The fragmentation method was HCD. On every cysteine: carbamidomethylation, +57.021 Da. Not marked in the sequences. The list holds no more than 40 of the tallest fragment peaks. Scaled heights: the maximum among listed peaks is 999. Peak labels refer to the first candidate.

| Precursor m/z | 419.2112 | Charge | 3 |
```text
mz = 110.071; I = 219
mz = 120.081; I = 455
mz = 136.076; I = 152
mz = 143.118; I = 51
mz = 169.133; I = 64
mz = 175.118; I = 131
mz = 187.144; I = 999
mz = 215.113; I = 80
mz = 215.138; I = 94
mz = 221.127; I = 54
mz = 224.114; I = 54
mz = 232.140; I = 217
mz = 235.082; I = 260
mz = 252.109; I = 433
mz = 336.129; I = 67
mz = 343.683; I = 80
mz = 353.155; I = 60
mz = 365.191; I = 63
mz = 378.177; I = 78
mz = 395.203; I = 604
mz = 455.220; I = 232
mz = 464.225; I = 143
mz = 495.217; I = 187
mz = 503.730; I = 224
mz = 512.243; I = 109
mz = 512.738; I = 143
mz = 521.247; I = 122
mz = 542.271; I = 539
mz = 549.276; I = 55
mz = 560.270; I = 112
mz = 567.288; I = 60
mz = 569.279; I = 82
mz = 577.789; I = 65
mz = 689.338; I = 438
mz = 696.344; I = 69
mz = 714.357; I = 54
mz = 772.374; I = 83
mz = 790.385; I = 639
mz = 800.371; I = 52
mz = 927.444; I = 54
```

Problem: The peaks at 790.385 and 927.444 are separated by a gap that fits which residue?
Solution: The interval measures 137.059 and matches histidine (H), residue mass 137.059.

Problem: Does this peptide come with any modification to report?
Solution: No, none to report.

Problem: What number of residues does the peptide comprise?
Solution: 10 residues.

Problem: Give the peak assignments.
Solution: 110.071 = imm. H, 120.081 = imm. F, 136.076 = imm. Y, 175.118 = y1, 187.144 = a2, 215.113 = y2-NH3, 215.138 = b2, 224.114 = internal-NH-CO, 232.140 = y2, 252.109 = internal-NH, 353.155 = internal-NHT, 365.191 = internal-LNH, 378.177 = y3-NH3, 395.203 = y3, 455.220 = y7-H2O++, 464.225 = y7++, 512.243 = y8-H2O++, 521.247 = y8++, 542.271 = y4, 549.276 = b5-H2O, 567.288 = b5, 569.279 = y9-NH3++, 577.789 = y9++, 689.338 = y5, 696.344 = b6-H2O, 714.357 = b6, 772.374 = y6-H2O, 790.385 = y6, 927.444 = y7

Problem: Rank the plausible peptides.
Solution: TLNHTFFYGR, probability 99%

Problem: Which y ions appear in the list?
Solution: y1, y2, y3, y4, y5, y6, y7, y8 and y9.

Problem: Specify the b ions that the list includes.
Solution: b2, b5 and b6.

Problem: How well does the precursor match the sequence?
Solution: Computed m/z 419.2121, giving -2.2 ppm error.

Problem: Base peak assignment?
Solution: The peak at m/z 187.144 is a2: the first 2 residues (TL), charge 1+, minus CO.